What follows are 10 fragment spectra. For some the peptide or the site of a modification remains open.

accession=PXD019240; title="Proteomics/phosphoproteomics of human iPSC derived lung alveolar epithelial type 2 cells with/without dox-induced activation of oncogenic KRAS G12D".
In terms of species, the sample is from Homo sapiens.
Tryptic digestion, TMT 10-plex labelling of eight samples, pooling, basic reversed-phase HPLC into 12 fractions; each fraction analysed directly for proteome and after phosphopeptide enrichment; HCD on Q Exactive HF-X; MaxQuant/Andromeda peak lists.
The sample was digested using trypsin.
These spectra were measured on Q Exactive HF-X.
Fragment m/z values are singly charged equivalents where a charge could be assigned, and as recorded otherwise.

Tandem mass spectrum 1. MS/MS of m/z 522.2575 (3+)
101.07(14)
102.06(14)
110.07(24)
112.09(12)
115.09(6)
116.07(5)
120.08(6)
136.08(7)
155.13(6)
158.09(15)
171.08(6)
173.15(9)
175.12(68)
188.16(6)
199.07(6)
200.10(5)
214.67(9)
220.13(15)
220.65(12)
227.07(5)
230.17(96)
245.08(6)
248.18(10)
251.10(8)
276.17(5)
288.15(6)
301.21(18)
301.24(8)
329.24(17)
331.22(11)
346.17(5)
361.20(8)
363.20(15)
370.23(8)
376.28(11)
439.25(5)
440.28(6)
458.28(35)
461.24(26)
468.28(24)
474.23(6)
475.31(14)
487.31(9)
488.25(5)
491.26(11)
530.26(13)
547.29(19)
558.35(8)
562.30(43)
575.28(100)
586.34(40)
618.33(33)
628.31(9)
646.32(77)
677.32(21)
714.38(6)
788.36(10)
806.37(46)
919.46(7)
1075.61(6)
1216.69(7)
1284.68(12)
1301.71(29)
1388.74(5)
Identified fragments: b3 575.28, intact tag 230.17, b4 646.32, y1 175.12, y7 806.37, y5 562.30, a4 618.33, b2 461.24, y6 677.32, a3 547.29, b1 301.21, y1-NH3 158.09, y3 363.20, imm. Q 101.07, imm. E 102.06, imm. R-NH3 112.09, y4 491.26, y7-H2O 788.36, b4-H2O 628.31, y8 919.46, int ED 245.08, y4-NH3 474.23, y2 276.17, int ED-H2O 227.07, int AQ 200.10, y3-NH3 346.17
Call: [TMT6plex]-AC[Carbamidomethyl]NAIEDAQSTR - near certain, 99%

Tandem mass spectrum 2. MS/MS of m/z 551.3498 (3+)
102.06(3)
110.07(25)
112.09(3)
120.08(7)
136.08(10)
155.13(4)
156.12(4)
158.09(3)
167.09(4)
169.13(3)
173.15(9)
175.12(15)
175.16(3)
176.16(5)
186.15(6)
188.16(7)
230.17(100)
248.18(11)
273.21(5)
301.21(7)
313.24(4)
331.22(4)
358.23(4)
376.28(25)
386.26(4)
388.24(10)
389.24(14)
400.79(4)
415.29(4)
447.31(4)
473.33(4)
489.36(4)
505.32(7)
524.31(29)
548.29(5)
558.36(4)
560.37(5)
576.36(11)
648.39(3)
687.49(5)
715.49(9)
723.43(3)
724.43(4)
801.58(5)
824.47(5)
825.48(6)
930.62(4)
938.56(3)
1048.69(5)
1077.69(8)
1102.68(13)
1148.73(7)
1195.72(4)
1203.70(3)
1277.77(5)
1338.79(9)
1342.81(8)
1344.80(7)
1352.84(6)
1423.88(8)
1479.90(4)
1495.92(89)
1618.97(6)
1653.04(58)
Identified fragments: intact tag 230.17, y1 376.28, y3 576.36, b3 715.49, b1 301.21, imm. F 120.08, y2 505.32, a1 273.21, y5 824.47, a3 687.49, b2 358.23, y4 723.43, imm. E 102.06
Call: [TMT6plex]-AGK[TMT6plex]ITFAEK[TMT6plex] - very likely, 90%

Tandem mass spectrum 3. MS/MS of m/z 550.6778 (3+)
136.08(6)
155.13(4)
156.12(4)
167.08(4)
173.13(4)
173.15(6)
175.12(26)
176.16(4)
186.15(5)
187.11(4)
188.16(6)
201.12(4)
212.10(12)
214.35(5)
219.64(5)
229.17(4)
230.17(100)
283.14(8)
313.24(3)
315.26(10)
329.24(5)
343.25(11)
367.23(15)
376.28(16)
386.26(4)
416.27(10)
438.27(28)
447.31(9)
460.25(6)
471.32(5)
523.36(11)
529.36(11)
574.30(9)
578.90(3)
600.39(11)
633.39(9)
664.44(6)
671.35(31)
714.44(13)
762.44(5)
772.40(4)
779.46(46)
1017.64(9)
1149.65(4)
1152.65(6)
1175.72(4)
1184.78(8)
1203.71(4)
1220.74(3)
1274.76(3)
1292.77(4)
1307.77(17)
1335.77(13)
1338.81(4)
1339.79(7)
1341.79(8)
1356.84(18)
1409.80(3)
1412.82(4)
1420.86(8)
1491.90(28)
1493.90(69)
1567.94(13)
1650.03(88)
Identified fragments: intact tag 230.17, parent 1650.03, y7 1307.77, y1 376.28, b1 343.25, a1 315.26, y2 447.31, b5 1017.64, y3 633.39, y4 762.44, b6 1203.71, a6 1175.72, y6 1220.74, b7 1274.76
Call: [TMT6plex]-ISTK[TMT6plex]EWAK[TMT6plex] - very likely, 90%

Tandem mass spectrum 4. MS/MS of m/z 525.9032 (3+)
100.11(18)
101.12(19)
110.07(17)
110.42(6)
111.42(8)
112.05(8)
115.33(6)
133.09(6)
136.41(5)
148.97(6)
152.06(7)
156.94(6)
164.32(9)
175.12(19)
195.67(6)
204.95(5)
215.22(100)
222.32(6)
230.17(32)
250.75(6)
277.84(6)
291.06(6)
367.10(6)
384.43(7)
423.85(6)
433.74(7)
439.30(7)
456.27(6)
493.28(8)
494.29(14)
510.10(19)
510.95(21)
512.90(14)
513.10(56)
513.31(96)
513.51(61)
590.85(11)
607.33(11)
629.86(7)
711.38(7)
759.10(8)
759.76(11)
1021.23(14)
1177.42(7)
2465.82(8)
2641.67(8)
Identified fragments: intact tag 230.17, y1 175.12, b2 494.29
Call: [TMT6plex]-YTC[Carbamidomethyl]GEAPDYDR - toss-up, 60%

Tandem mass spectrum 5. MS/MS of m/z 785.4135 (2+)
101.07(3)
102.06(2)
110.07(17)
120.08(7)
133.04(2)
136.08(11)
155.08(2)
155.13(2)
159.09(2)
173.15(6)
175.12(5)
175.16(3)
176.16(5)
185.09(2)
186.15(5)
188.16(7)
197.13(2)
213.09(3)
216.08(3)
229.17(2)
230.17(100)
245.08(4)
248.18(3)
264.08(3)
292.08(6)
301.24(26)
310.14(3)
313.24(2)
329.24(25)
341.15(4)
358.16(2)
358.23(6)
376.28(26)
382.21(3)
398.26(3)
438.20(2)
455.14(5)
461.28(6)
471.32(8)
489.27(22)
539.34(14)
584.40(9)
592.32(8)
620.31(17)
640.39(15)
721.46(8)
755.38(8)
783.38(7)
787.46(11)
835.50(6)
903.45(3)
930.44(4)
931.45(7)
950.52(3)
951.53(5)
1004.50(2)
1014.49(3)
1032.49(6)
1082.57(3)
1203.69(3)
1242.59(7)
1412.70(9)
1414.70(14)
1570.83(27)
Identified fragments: intact tag 230.17, y1 376.28, a1 301.24, b1 329.24, b2 489.27, b3 620.31, y3 640.39, y2 539.34, y4 787.46, imm. Y 136.08, a3 592.32, a4 755.38, b4 783.38, imm. F 120.08, a2 461.28, int C[Carbamidomethyl]MY 455.14, b5 930.44, y5 950.52, imm. C(cam) 133.04
Call: [TMT6plex]-VC[Carbamidomethyl]MYFTYK[TMT6plex] - near certain, 99%

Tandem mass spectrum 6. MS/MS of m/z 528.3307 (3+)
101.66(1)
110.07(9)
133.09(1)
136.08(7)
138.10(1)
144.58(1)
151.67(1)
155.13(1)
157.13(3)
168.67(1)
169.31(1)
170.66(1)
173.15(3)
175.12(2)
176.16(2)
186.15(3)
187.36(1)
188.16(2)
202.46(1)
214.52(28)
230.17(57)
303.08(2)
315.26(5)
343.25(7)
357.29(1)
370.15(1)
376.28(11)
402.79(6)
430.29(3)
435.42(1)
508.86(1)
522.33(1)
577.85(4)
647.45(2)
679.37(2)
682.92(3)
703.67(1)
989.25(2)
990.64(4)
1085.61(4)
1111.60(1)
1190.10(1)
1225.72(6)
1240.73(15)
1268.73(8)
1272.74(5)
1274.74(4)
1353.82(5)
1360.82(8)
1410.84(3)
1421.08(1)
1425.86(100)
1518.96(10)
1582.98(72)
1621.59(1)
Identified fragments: parent 1582.98, intact tag 230.17, y7 1240.73, y1 376.28, b1 343.25, imm. Y 136.08, y3++ 402.79, a1 315.26, y5 990.64, b2 430.29, parent-H2O+++ 522.33
Call: [TMT6plex]-LSYGEAK[TMT6plex]K[TMT6plex] - very likely, 90%

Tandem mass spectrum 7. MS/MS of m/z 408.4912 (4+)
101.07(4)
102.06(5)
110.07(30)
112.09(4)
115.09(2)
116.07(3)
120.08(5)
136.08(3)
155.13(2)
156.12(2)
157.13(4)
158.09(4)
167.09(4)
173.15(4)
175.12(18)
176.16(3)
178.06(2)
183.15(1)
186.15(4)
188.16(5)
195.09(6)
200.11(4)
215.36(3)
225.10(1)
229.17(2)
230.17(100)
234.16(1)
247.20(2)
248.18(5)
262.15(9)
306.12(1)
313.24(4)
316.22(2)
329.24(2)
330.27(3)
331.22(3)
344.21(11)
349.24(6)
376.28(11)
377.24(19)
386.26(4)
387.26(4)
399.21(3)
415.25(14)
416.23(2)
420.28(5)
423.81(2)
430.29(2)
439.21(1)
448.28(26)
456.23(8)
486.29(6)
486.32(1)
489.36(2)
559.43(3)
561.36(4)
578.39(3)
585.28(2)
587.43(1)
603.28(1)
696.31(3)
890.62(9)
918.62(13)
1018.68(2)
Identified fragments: intact tag 230.17, imm. H 110.07, b2 448.28, b1 377.24, y1 175.12, b4 918.62, a4 890.62, y2 262.15, y4 456.23, b9+++ 486.29, a1 349.24, a2 420.28, imm. F 120.08, imm. E 102.06, y3++ 200.11, imm. Q 101.07, y1-NH3 158.09, b3 561.36, imm. R-NH3 112.09, y3 399.21, y6-NH3 696.31, y5 585.28, y4-NH3 439.21
Call: [TMT6plex]-FALK[TMT6plex]QEGHSR - near certain, 99%

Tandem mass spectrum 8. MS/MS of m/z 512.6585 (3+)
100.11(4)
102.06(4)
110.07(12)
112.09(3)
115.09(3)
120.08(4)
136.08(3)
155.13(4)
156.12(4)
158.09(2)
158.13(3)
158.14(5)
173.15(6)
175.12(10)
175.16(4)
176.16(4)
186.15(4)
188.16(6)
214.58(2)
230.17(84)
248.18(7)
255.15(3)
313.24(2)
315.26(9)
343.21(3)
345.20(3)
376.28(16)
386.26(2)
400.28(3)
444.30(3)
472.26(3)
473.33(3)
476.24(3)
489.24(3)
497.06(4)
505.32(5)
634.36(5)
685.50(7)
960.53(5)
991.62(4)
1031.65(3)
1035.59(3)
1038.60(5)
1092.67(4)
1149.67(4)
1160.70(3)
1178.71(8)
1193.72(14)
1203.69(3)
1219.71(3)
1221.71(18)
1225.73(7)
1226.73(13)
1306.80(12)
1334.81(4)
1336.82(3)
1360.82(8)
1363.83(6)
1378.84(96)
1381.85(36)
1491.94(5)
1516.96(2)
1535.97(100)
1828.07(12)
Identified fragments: parent 1535.97, intact tag 230.17, y1 376.28, y6 1193.72, a1 315.26, y3 634.36, y2 505.32, y5 1092.67, y4 991.62, imm. E 102.06, b6 1160.70, b5 1031.65, b2 444.30
Call: [TMT6plex]-LTTK[TMT6plex]EEK[TMT6plex] - very likely, 90%

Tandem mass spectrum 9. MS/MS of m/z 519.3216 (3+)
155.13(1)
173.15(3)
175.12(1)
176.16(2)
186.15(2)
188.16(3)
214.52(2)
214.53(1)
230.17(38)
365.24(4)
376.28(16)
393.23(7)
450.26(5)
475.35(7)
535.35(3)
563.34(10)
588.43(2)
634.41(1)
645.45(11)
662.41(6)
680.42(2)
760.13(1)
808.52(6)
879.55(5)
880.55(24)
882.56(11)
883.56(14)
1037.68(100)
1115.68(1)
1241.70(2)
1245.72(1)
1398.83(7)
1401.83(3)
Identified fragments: intact tag 230.17, y1 376.28
Call: [TMT6plex]-LK[TMT6plex]GYMEK[TMT6plex] - toss-up, 60%

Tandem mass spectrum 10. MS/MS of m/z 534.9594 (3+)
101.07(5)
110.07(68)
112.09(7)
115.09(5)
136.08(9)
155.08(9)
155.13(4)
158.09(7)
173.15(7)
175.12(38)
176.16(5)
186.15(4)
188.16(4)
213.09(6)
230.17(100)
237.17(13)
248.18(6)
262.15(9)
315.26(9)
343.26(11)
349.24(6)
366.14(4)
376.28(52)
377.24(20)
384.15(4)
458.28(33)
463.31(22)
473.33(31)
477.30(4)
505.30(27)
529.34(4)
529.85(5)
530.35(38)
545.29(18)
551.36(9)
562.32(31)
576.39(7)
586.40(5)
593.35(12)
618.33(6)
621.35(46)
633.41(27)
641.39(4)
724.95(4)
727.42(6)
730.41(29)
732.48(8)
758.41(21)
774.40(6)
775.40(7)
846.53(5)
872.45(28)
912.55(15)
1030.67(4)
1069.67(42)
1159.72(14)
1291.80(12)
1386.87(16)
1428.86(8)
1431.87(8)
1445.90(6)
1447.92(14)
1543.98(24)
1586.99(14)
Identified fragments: intact tag 230.17, y1 376.28, y3 530.35, b3 562.32, y2 473.33, b2 505.30, b1 377.24, b3-NH3 545.29, y2++ 237.17, a1 349.24, b5 774.40, imm. Q 101.07, int GPDN 384.15, a2 477.30, y4-NH3 641.39
Call: [TMT6plex]-FQGPDNGQGPK[TMT6plex] - near certain, 99%